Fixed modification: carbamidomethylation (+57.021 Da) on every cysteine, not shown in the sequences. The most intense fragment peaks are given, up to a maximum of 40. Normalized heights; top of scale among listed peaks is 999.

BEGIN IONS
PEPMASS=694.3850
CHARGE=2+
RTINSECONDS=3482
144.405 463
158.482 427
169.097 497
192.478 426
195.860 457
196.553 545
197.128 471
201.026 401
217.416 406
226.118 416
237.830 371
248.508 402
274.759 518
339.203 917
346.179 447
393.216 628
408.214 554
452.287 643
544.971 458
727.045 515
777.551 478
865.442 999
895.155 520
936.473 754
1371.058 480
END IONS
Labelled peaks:
GPA internal: 226.118
b4: 339.203
VVM(ox) internal: 346.179
y3: 393.216
b5: 452.287
y8: 865.442
y9: 936.473
Top candidate: LGPALATGNTVVM(ox)K - very likely
Theoretical neutral mass: 1386.7541 Da | Error: +1.0 ppm | Matched intensity: 36% | Bonds covered: 4 of 13 | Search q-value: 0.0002

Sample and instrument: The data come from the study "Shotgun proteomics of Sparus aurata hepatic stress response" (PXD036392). The sample under study is from Sparus aurata. Enzyme used for proteolysis: trypsin. Spectra were acquired on Q Exactive.